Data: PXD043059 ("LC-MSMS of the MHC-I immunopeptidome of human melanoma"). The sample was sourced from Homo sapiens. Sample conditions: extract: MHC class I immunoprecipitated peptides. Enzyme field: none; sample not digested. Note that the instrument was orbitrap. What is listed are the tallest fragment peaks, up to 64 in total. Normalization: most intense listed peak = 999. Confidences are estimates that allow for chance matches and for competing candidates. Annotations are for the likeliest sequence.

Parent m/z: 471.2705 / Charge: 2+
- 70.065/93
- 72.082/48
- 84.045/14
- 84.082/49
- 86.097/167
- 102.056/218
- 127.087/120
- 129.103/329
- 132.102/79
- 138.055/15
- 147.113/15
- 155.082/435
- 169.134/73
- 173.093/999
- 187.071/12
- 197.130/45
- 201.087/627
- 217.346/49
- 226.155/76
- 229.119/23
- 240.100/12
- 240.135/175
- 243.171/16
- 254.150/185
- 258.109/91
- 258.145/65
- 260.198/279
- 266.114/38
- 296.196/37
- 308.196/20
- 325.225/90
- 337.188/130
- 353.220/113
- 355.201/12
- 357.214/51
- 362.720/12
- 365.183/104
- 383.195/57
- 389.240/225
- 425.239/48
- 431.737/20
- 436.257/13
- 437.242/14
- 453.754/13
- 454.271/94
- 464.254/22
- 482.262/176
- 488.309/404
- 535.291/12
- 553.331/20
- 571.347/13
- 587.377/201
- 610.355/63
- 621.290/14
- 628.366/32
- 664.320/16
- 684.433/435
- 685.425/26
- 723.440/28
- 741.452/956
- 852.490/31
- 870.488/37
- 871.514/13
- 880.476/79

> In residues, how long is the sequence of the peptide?
9 amino acid residues.

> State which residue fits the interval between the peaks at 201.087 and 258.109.
Gap: 57.022 | Match: glycine (G) | Residue mass: 57.021

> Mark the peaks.
132.102 (y1+), 260.198 (y2+), 389.240 (y3+), 488.309 (y4+), 587.377 (y5+), 684.433 (y6+), 741.452 (y7+), 870.488 (y8+), 201.087 (b2+), 258.109 (b3+), 243.171 (y2-NH3+), 723.440 (y7-H2O+), 362.720 (y7-NH3++), 852.490 (y8-H2O+), 240.100 (b3-H2O+), 535.291 (b6-H2O+), 173.093 (a2+), 127.087 (int(GP-CO)), 155.082 (int(GP)), 169.134 (int(PV-CO)), 187.071 (int(EG)), 197.130 (int(PV)), 229.119 (int(VE)), 240.135 (int(EK-H2O)), 254.150 (int(GPV)), 258.145 (int(EK)), 296.196 (int(PVV)), 353.220 (int(GPVV)), 357.214 (int(VEK)), 383.195 (int(EGPV)), 425.239 (int(PVVE)), 553.331 (int(PVVEK)), 70.065 (imm. P), 72.082 (imm. V), 84.045 (imm. E-H2O), 84.082 (imm. K-NH3), 86.097 (imm. L/I), 102.056 (imm. E)

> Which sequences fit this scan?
{"AEGPVVEKI": "99%"}

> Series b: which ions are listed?
b2 and b3.

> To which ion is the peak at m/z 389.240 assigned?
Ion y3+ is the peak at m/z 389.240: the last 3 residues (EKI), charge 1+.

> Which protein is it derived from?
Chromodomain-helicase-DNA-binding protein 7 (CHD7, Q9P2D1), residues 797 to 805.

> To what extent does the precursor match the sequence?
The m/z calculates to 471.2687, so the error is +3.7 ppm.